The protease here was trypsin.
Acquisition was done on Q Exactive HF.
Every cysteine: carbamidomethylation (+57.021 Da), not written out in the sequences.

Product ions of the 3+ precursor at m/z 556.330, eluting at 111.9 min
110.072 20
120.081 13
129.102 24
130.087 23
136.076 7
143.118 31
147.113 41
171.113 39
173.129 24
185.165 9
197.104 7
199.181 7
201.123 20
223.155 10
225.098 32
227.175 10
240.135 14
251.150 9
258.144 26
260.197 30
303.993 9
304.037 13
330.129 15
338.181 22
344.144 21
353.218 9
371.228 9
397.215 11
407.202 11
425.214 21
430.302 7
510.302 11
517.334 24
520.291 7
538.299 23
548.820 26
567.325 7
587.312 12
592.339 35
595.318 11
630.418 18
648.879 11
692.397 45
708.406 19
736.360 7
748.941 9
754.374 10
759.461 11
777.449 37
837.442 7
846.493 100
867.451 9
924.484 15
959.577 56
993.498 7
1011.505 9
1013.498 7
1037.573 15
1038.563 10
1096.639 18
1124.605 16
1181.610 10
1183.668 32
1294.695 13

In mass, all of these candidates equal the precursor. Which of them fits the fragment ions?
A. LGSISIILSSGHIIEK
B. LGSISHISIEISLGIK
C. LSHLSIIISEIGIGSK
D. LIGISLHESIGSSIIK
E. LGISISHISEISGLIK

Choose E, LGISISHISEISGLIK. Matched b and y ion counts: 9 for A, 16 for B, 5 for C, 8 for D and 20 for E.

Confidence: 99%
Ion assignments: y(1) = 147.113, y(2) = 260.197, y(4) = 430.302, y(5) = 517.334, y(6) = 630.418, y(7) = 759.461, y(8) = 846.493, y(9) = 959.577, y(10) = 1096.639, y(10) 2+ = 548.820, y(11) = 1183.668, y(11) 2+ = 592.339, y(12) 2+ = 648.879, y(13) 2+ = 692.397, y(14) 2+ = 748.941, y(15) 2+ = 777.449, b(2) = 171.113, b(4) = 371.228, b(7) = 708.406, b(13) = 1294.695, y(1)-H2O = 129.102, y(1)-NH3 = 130.087, b(4)-H2O = 353.218, a(2) = 143.118, internal IS-CO = 173.129, internal SH-CO = 197.104, internal LI-CO = 199.181, internal IS = 201.123, internal HI-CO = 223.155, internal SH = 225.098, internal LI = 227.175, internal GIS-H2O = 240.135, internal HI = 251.150, internal GIS = 258.144, internal ISH = 338.181, internal SISH = 425.214, immonium H = 110.072